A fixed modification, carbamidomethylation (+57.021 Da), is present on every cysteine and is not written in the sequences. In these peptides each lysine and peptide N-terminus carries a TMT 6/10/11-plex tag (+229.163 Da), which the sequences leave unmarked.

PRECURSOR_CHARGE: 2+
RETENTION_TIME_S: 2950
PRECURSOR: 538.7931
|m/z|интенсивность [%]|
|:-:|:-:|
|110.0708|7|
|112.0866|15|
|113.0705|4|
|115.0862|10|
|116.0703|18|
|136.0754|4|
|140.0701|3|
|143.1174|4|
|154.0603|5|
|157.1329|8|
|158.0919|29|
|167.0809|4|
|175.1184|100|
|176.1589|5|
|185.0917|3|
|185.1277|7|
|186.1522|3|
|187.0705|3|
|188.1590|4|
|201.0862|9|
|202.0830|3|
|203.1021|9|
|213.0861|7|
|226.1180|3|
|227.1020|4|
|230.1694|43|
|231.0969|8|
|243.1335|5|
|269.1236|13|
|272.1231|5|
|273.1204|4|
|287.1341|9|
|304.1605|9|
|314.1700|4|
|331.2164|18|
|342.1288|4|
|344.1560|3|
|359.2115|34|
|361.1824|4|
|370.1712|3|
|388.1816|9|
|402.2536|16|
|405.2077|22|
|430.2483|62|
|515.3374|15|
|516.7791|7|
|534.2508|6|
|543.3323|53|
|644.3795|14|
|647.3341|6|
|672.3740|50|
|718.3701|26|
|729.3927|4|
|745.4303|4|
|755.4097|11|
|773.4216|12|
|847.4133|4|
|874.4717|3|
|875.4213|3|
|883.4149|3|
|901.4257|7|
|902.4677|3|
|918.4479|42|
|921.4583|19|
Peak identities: 112.0866 = imm R-NH3, 157.1329 = internal AL-CO, 158.0919 = y1-NH3, 175.1184 = y1, 185.1277 = internal AL, 203.1021 = internal ET-CO, 213.0861 = internal ET-H2O, 230.1694 = intact tag, 231.0969 = internal ET, 243.1335 = internal LE, 287.1341 = y2-NH3, 304.1605 = y2, 314.1700 = internal ALE, 331.2164 = a1, 359.2115 = b1, 388.1816 = y3-NH3, 402.2536 = a2, 405.2077 = y3, 430.2483 = b2, 515.3374 = a3, 534.2508 = y4, 543.3323 = b3, 644.3795 = a4, 647.3341 = y5, 672.3740 = b4, 718.3701 = y6, 745.4303 = a5, 755.4097 = b5-H2O, 773.4216 = b5, 874.4717 = a6, 902.4677 = b6
Peptide candidates:
* EALETER 0.99
Modified residues: only the fixed ones | Molecular formula: C42[13C]4H78N11[15N]O17 | Matched intensity: 74% | Bonds covered: 6 of 6 | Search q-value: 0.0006 | Protein match: Tyrosine--tRNA ligase, mitochondrial (YARS2, Q9Y2Z4) | Residues: 130-136 | Precursor neutral mass: 1075.572 Da | Order taken from the database: none

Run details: Organism(s): Homo sapiens. Sample conditions: strain: MIA PaCa-2; material: cells. Digestion was done with trypsin. MS used: Q Exactive.